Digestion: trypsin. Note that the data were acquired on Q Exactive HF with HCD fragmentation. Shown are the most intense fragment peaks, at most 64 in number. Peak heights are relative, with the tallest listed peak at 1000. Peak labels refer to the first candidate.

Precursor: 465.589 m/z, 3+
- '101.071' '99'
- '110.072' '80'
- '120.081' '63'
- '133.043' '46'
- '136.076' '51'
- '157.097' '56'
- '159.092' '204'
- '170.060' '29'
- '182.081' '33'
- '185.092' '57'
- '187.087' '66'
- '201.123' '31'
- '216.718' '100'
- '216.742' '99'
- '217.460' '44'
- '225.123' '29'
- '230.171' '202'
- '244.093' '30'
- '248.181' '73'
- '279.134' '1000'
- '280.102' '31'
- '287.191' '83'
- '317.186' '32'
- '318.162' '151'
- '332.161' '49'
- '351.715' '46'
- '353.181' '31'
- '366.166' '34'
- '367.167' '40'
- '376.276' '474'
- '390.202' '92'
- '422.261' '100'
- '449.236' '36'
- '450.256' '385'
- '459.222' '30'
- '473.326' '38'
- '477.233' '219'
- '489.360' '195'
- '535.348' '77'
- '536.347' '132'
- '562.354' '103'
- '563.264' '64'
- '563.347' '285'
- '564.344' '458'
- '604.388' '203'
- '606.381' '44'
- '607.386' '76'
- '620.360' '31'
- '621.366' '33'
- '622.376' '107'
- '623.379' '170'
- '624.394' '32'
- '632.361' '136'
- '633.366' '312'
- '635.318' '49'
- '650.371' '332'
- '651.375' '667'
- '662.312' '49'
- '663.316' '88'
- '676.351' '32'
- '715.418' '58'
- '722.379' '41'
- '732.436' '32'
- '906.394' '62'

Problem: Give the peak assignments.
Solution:
| m/z | ion |
|---|---|
| 376.276 | y1 |
| 489.360 | y2 |
| 604.388 | y3 |
| 390.202 | b1 |
| 477.233 | b2 |
| 663.316 | b3 |
| 906.394 | b5 |
| 715.418 | y4-NH3 |
| 459.222 | b2-H2O |
| 449.236 | a2 |
| 635.318 | a3 |
| 101.071 | Q immonium |
| 133.043 | C(cam) immonium |
| 159.092 | W immonium |
| 230.171 | whole tag |

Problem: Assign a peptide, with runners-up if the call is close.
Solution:
#1 [TMT6plex]-C[Carbamidomethyl]SWQDLK[TMT6plex] | 99%

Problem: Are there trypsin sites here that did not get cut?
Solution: It has none.

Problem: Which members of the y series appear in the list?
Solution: y1, y2 and y3.

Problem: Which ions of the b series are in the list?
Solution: b1, b2, b3 and b5.

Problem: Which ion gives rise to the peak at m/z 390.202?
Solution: m/z 390.202 is labelled b1, which refers to the first residue (C), charge 1+.